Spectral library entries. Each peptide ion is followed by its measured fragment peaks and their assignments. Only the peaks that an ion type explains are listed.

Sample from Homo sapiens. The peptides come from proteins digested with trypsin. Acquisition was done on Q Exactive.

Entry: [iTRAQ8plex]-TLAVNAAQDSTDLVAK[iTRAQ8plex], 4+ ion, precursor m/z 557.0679
101.071 13 immonium Q
305.209 22 tag ion
406.257 21 b1
451.315 92 y1
501.332 13 b2-H2O
519.343 45 b2
522.352 91 y2
590.379 100 b3
621.423 22 y3
689.448 40 b4
803.489 30 b5
874.527 16 b6
945.564 18 b7
Conf.: 99%